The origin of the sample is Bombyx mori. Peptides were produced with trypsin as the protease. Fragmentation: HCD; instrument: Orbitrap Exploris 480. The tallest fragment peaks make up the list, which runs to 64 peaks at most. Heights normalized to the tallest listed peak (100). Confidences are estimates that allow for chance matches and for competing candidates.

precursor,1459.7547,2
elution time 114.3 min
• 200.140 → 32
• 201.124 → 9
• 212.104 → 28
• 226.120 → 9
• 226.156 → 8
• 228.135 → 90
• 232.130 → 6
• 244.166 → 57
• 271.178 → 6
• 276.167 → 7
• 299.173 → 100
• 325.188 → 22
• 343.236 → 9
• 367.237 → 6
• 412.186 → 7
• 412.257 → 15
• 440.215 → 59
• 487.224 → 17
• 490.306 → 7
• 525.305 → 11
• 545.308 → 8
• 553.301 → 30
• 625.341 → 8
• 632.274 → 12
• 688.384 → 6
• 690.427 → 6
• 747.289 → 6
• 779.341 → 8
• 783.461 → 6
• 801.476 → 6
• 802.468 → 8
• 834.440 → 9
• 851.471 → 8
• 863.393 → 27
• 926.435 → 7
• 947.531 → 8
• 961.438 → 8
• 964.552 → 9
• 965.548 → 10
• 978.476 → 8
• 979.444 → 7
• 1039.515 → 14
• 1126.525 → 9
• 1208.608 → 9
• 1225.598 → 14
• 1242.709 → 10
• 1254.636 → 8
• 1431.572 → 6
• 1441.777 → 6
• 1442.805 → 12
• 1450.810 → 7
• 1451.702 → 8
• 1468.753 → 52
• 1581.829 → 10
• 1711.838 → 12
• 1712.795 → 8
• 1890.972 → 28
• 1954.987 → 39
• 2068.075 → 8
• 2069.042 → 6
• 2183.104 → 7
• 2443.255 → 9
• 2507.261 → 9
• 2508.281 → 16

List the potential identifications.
{"NIALPNLDLPM[Oxidation]ELPYNEQFSLFVPK": 0.99}

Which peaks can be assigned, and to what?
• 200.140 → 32 [a(2)]
• 201.124 → 9 [internal SL]
• 212.104 → 28 [internal PN]
• 226.120 → 9 [?]
• 226.156 → 8 [y(2)-H2O]
• 228.135 → 90 [b(2)]
• 232.130 → 6 [?]
• 244.166 → 57 [y(2)]
• 271.178 → 6 [a(3)]
• 276.167 → 7 [?]
• 299.173 → 100 [b(3)]
• 325.188 → 22 [internal LPN]
• 343.236 → 9 [y(3)]
• 367.237 → 6 [?]
• 412.186 → 7 [?]
• 412.257 → 15 [b(4)]
• 440.215 → 59 [internal PNLD]
• 487.224 → 17 [internal LPM[Oxidation]E]
• 490.306 → 7 [y(4)]
• 525.305 → 11 [?]
• 545.308 → 8 [?]
• 553.301 → 30 [internal PNLDL]
• 625.341 → 8 [?]
• 632.274 → 12 [internal PYNEQ]
• 688.384 → 6 [?]
• 690.427 → 6 [y(6)]
• 747.289 → 6 [?]
• 779.341 → 8 [internal PYNEQF]
• 783.461 → 6 [?]
• 801.476 → 6 [?]
• 802.468 → 8 [?]
• 834.440 → 9 [b(8)-NH3]
• 851.471 → 8 [b(8)]
• 863.393 → 27 [?]
• 926.435 → 7 [?]
• 947.531 → 8 [b(9)-NH3]
• 961.438 → 8 [?]
• 964.552 → 9 [b(9)]
• 965.548 → 10 [y(8)]
• 978.476 → 8 [?]
• 979.444 → 7 [?]
• 1039.515 → 14 [?]
• 1126.525 → 9 [?]
• 1208.608 → 9 [?]
• 1225.598 → 14 [?]
• 1242.709 → 10 [?]
• 1254.636 → 8 [?]
• 1431.572 → 6 [?]
• 1441.777 → 6 [?]
• 1442.805 → 12 [?]
• 1450.810 → 7 [?]
• 1451.702 → 8 [?]
• 1468.753 → 52 [y(12)]
• 1581.829 → 10 [y(13)]
• 1711.838 → 12 [?]
• 1712.795 → 8 [?]
• 1890.972 → 28 [y(16)-CH4SO]
• 1954.987 → 39 [y(16)]
• 2068.075 → 8 [y(17)]
• 2069.042 → 6 [?]
• 2183.104 → 7 [y(18)]
• 2443.255 → 9 [y(21)-CH4SO]
• 2507.261 → 9 [y(21)]
• 2508.281 → 16 [y(21) isotope]

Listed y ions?
y2, y3, y4, y6, y8, y12, y13, y16, y17, y18 and y21.